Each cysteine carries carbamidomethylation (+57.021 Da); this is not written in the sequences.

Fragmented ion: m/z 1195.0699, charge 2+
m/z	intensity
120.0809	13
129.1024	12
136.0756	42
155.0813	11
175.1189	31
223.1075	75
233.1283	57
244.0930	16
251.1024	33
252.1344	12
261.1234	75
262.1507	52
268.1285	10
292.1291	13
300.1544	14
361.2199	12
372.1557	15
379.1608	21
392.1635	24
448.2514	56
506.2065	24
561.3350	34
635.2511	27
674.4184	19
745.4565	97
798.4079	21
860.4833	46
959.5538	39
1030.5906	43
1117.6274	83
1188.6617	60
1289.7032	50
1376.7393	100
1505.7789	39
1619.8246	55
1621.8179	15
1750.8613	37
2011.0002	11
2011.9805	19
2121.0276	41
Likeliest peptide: SYQPYMNESTASAVDALLSVSR
Estimated confidence: confident
Other candidates: none
Modifications: none
Formula: C102H161N27O37S
Theoretical neutral mass: 2388.1267 Da
Intensity explained: 90%
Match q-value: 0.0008
What each peak is:
120.0809	13	n/a
129.1024	12	n/a
136.0756	42	Imm-Y
155.0813	11	n/a
175.1189	31	y1+
223.1075	75	a2+
233.1283	57	internal-PY-CO
244.0930	16	internal-NE
251.1024	33	b2+
252.1344	12	n/a
261.1234	75	internal-PY
262.1507	52	y2+
268.1285	10	n/a
292.1291	13	internal-YQ
300.1544	14	internal-DAL
361.2199	12	y3+
372.1557	15	n/a
379.1608	21	b3+
392.1635	24	internal-PYM
448.2514	56	y4+
506.2065	24	internal-PYMN
561.3350	34	y5+
635.2511	27	internal-PYMNE
674.4184	19	y6+
745.4565	97	y7+
798.4079	21	n/a
860.4833	46	y8+
959.5538	39	y9+
1030.5906	43	y10+
1117.6274	83	y11+
1188.6617	60	y12+
1289.7032	50	y13+
1376.7393	100	y14+
1505.7789	39	y15+
1619.8246	55	y16+
1621.8179	15	n/a
1750.8613	37	y17+
2011.0002	11	n/a
2011.9805	19	n/a
2121.0276	41	y20-H2O+

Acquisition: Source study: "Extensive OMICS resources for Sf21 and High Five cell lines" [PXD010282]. The study's record names Spodoptera frugiperda and Trichoplusia ni. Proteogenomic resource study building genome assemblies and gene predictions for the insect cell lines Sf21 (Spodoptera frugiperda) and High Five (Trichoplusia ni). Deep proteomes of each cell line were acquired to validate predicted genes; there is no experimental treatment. Protein digestion was performed with trypsin. The peak lists were processed by MaxQuant, which moves fragments of known charge to their 1+ m/z.